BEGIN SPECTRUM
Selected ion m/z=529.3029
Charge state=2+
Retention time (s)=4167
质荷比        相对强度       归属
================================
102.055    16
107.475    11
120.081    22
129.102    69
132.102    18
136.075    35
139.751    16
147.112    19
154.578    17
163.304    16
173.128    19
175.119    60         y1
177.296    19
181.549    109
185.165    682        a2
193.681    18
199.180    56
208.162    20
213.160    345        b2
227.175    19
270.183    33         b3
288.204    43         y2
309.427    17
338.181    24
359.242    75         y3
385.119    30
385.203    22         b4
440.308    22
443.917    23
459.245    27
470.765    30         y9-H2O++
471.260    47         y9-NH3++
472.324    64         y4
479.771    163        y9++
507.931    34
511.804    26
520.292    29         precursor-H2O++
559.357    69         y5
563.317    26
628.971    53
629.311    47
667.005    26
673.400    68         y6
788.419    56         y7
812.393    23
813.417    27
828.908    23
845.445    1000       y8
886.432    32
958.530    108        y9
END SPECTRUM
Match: VLGDNSLAIR (0.99)
Modified residues: none; Formula: C45H80N14O15; Calculated mass: 1056.5928 Da; Precursor error: -1.4 ppm; Explained intensity: 75%; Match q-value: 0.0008; Species: Mus musculus; Order not shown by the fragments: none

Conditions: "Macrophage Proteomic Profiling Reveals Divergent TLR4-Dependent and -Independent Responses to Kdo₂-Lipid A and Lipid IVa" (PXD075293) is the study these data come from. Origin (species): Mus musculus. Recorded for this sample: strain: immortalized bone-marrow-derived macrophages (iBMDM); material: cells; genotype: AOAH knockout; treatment: Pam3CSK4 priming then transfected Kdo2-lipid A (double stimulation); time: 6 h priming then 24 h transfection. Protein digestion was performed with trypsin. Spectra were recorded on LTQ Orbitrap Elite using HCD fragmentation.